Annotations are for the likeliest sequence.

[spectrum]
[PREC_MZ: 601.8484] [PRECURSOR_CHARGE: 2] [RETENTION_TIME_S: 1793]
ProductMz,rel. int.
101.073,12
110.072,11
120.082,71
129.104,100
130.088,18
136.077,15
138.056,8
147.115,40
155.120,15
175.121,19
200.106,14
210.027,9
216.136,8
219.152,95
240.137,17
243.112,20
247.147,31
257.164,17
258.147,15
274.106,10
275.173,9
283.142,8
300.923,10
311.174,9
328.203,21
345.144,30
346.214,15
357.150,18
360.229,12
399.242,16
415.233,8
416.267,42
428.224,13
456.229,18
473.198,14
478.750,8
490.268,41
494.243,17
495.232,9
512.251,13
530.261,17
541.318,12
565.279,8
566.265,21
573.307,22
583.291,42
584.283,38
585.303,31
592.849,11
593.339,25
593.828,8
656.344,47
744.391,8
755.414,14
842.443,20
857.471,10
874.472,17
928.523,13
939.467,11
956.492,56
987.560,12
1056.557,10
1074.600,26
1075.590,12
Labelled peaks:
m/z 101.073: imm Q
m/z 129.104: y(1)-H2O+
m/z 130.088: y(1)-NH3+
m/z 147.115: y(1)+
m/z 216.136: b(2)+
m/z 257.164: y(2)-H2O+
m/z 258.147: y(2)-NH3+
m/z 275.173: y(2)+
m/z 328.203: y(3)-H2O+
m/z 346.214: y(3)+
m/z 592.849: p-H2O++
m/z 593.339: p-NH3++
m/z 656.344: b(6)-NH3+
m/z 744.391: b(7)+
m/z 857.471: b(8)+
m/z 874.472: y(8)+
m/z 928.523: b(9)+
m/z 987.560: y(9)+
m/z 1056.557: b(10)+
m/z 1074.600: y(10)+
ID: KSLSQEALAQK, probability 0.90
Molecular formula: C51H91N15O18 | Theoretical neutral mass: 1201.6667 Da | Error: +13.0 ppm | Bonds covered: 7 of 10 | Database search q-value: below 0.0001 | Species: Leuconostoc gelidum | Precursor neutral mass: 1201.682 Da

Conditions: Sample conditions: material: bacterial cells; medium: meat simulation medium; time: exponential growth phase. Digested with trypsin. Spectra were acquired by HCD fragmentation; the instrument was Q Exactive HF-X.